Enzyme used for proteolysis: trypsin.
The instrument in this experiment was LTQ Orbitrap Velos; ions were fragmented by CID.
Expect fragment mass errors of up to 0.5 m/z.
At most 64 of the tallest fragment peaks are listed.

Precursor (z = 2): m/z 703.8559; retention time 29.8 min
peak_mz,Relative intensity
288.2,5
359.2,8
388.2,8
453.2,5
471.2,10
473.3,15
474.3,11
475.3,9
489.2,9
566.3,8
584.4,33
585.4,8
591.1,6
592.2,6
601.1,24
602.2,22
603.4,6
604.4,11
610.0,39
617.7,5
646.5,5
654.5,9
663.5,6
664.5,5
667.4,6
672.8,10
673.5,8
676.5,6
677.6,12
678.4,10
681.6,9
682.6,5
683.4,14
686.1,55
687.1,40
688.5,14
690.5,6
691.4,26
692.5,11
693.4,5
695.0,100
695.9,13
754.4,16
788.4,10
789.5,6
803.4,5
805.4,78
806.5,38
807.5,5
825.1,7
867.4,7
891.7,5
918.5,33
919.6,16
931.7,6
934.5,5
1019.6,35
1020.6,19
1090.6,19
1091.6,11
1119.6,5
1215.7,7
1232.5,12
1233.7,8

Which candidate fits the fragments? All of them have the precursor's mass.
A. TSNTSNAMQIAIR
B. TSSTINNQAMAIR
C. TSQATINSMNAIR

Pick C, TSQATINSMNAIR. b and y ions matched to peaks: 7 for A, 8 for B and 17 for C.

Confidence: near certain, 99%
Assignments:
- y2, 288.2
- y3, 359.2
- y4, 473.3
- y5, 604.4
- y6, 691.4
- y7, 805.4
- y8, 918.5
- y9, 1019.6
- y10, 1090.6
- y11 2+, 610.0
- b4, 388.2
- b5, 489.2
- b8, 803.4
- b9, 934.5
- b11, 1119.6
- b12, 1232.5
- y6-H2O, 673.5
- y7-NH3, 788.4
- b5-H2O, 471.2
- b6-H2O, 584.4
- b12-NH3, 1215.7
- precursor-H2O 2+, 695.0
- y6 iso1, 692.5
- y7-NH3 iso1, 789.5
- y7 iso1, 806.5
- y8 iso1, 919.6
- y9 iso1, 1020.6
- y10 iso1, 1091.6
- b12 iso1, 1233.7